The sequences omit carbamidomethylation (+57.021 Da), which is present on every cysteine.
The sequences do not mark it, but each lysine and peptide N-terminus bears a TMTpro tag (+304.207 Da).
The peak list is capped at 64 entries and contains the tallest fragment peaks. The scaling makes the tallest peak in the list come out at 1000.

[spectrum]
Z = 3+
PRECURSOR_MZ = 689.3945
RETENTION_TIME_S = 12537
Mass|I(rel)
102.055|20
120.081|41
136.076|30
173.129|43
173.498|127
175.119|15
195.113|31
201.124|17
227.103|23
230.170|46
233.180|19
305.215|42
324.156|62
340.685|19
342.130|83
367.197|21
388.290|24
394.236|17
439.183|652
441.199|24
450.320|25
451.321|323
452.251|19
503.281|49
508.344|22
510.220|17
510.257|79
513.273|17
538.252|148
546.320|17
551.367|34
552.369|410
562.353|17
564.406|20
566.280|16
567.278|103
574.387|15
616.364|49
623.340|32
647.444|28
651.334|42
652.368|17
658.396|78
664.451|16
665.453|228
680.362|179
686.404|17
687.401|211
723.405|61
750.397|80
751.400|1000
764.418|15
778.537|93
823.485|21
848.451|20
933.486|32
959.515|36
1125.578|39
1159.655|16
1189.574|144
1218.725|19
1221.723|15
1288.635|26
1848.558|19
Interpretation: M[+15.9949]DLAPPEDVLLTK [99%]
Elemental formula: C80[13C]14H158N16[15N]4O28S | Precursor mass error: -0.5 ppm | Explained intensity: 81% | Organism: Mus musculus | Observed mass: 2065.162 Da | Stretches of unproven order: P6-D8
Assigned peaks: y1 451.32; y2 552.37; y3 665.45; y4 778.54; y8 1218.73; y9++ 658.40; b1 452.25; b2 567.28; b3 680.36; b4 751.40; b5 848.45; b8 1189.57; b9 1288.64; y3-H2O 647.44; b2-CH4SO 503.28; b3-CH4SO 616.36; b4-CH4SO 687.40; b8-CH4SO 1125.58; a3 652.37; a4 723.41; int. PP 195.11; int. PE 227.10; int. PPE 324.16; int. PED 342.13; int. PPED 439.18; int. PEDV 441.20; int. PPEDV 538.25; int. PPEDVL 651.33; imm E 102.06; tag ion 305.22

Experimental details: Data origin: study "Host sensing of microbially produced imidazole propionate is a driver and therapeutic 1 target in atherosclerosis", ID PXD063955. Sample source (organism): Mus musculus. Proteolytic enzyme: trypsin. Acquisition details: instrument Orbitrap Fusion, fragmentation HCD.